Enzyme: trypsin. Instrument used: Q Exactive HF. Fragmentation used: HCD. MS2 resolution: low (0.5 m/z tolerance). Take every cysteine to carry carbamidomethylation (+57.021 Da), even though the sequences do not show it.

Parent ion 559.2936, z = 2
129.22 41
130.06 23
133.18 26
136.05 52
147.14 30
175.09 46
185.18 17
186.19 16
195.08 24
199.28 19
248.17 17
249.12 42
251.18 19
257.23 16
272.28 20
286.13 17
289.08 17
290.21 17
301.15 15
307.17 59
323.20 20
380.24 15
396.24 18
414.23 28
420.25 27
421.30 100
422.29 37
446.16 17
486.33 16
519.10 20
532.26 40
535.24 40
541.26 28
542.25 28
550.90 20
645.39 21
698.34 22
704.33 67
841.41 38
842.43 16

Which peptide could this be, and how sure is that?
1. LYHGQVLCK | very high

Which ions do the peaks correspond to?
* 136.05 = immonium Y
* 147.14 = y1
* 249.12 = a2
* 289.08 = y2-H2O
* 290.21 = y2-NH3
* 307.17 = y2
* 396.24 = b3-H2O
* 414.23 = b3
* 420.25 = y3
* 421.30 = y7++
* 486.33 = b8++
* 698.34 = b6
* 704.33 = y6
* 841.41 = y7
* 842.43 = y7 isotope